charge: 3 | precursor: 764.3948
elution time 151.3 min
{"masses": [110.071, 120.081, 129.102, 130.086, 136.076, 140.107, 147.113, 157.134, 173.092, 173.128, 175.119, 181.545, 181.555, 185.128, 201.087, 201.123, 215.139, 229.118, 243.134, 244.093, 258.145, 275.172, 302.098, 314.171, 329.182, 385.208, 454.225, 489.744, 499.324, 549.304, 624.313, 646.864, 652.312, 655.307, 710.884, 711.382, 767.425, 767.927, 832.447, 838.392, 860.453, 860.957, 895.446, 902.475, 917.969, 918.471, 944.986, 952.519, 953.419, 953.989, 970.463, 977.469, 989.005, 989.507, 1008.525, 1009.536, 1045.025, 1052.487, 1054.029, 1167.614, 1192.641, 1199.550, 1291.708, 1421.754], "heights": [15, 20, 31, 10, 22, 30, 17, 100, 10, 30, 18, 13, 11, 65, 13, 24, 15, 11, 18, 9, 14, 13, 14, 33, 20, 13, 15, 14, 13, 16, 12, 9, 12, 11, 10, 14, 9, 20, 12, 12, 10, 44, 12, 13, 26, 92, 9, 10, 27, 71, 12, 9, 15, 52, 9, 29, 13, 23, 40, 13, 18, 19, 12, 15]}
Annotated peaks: 147.113 y1 +K | 275.172 y2 +Q | 624.313 y4 +WY | 895.446 y6 +RD | 1008.525 y7 +I | 918.471 y14++ | 953.989 y15++ +A | 989.507 y16++ +A | 1054.029 y17++ +E | 185.128 b2 +AL | 314.171 b3 +E | 385.208 b4 +A | 129.102 y1-H2O | 130.086 y1-NH3 | 258.145 y2-NH3 | 944.986 y15-H2O++ | 1045.025 y17-H2O++ | 157.134 a2 | 173.092 internal EA-CO | 201.087 internal EA | 201.123 internal EV-CO | 215.139 internal LE-CO | 229.118 internal EV | 243.134 internal LE | 136.076 imm. Y
Likeliest peptide: ALEAANGELEVK[+58.0055]IRDWYQK
Reliability: 45%
Precursor neutral mass: 2290.163 Da

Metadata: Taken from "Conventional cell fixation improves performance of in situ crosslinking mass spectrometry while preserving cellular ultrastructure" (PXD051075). The study's record names Escherichia coli and Homo sapiens. Sample conditions: strain: A549; material: cells; treatment: 4% formaldehyde fixation; dose: 1 mM labeling reagent; time: 30 min labeling; medium: Ham's F-12K with 10% FBS. Digestion protease: trypsin. Instrument and fragmentation method: Orbitrap Eclipse, HCD.